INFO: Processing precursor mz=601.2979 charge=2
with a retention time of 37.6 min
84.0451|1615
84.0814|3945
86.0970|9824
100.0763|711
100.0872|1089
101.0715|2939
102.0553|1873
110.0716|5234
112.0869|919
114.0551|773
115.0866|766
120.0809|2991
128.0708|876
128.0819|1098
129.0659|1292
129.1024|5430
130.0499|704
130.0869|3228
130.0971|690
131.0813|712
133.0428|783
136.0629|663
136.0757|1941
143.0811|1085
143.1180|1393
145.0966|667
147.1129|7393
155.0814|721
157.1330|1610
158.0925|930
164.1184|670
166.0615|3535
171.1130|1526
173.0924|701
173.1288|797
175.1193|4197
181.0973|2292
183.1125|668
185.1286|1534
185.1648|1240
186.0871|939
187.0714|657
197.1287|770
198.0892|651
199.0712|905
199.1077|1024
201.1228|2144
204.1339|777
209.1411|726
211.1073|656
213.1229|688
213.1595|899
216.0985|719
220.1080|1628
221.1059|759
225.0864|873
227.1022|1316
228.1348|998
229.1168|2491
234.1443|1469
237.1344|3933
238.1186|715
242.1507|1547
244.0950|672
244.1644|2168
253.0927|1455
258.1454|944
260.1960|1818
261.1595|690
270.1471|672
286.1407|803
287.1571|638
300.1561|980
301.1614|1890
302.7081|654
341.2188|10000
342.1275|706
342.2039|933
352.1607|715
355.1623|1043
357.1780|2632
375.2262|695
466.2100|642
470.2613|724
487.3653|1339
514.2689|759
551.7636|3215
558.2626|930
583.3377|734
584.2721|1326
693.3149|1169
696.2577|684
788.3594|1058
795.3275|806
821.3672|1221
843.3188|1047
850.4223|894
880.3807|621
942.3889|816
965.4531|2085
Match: VHDGQEEFIK
How sure: firm
Mods: none
Elemental formula: C53H80N14O18
Precursor mass error: +3.1 ppm
Cleavages seen: 6 of 9
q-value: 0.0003
Residues the ladder does not order: G4-E7
Ions assigned: 86.0970 (imm L/I); 147.1129 (y1); 129.1024 (y1-H2O); 110.0716 (imm H); 84.0814 (imm K-NH3); 237.1344 (b2); 130.0869 (y1-NH3); 551.7636 (y9^2); 120.0809 (imm F); 101.0715 (imm Q); 965.4531 (y8); 102.0553 (imm E); 260.1960 (y2); 84.0451 (imm E-H2O); 850.4223 (y7); 942.3889 (b8); 795.3275 (b7); 209.1411 (a2); 352.1607 (b3)

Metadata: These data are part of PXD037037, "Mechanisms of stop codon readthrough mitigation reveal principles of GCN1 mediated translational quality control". The study covers Caenorhabditis elegans and Homo sapiens. The peptides come from proteins digested with trypsin. Data were collected with HCD fragmentation on Q Exactive HF.